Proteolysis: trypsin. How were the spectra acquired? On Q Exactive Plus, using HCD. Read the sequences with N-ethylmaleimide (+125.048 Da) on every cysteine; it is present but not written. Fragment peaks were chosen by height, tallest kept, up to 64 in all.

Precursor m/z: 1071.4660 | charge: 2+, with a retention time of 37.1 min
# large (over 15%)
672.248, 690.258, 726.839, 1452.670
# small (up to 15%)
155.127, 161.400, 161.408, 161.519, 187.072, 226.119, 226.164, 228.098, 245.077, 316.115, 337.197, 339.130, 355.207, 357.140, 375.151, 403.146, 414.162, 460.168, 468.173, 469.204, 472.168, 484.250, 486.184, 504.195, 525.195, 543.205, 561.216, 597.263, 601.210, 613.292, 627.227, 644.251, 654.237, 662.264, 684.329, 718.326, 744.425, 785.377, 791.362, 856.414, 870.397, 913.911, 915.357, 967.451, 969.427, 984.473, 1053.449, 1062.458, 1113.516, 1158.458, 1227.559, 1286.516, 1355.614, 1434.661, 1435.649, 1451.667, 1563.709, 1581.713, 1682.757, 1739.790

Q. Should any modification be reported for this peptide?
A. Yes, this peptide has a heavy SILAC label on K20.

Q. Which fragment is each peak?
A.
m/z 155.13: y1
m/z 226.16: y2
m/z 355.21: y3
m/z 484.25: y4
m/z 613.29: y5
m/z 684.33: y6
m/z 785.38: y7
m/z 856.41: y8
m/z 984.47: y9
m/z 1113.52: y10
m/z 1227.56: y11
m/z 1355.61: y12
m/z 1452.67: y13
m/z 726.84: y13²⁺
m/z 1581.71: y14
m/z 791.36: y14²⁺
m/z 1682.76: y15
m/z 1739.79: y16
m/z 870.40: y16²⁺
m/z 913.91: y17²⁺
m/z 187.07: b2
m/z 316.12: b3
m/z 403.15: b4
m/z 460.17: b5
m/z 561.22: b6
m/z 690.26: b7
m/z 1158.46: b11
m/z 1286.52: b12
m/z 337.20: y3-H2O
m/z 967.45: y9-NH3
m/z 1434.66: y13-H2O
m/z 1435.65: y13-NH3
m/z 718.33: y13-NH3²⁺
m/z 1563.71: y14-H2O
m/z 969.43: y18-H2O²⁺
m/z 543.21: b6-H2O
m/z 672.25: b7-H2O
m/z 375.15: a4
m/z 662.26: a7
m/z 1062.46: precursor-H2O²⁺
m/z 226.12: internal-PQ
m/z 245.08: internal-DE
m/z 469.20: internal-EPQN
m/z 597.26: internal-PQNEQ

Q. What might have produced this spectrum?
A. ADESGTEPQNEQATAEEEAK[Label:13C(6)15N(2)], confident

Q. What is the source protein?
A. LD07162p (vig, Q9V426), residues 274 to 293.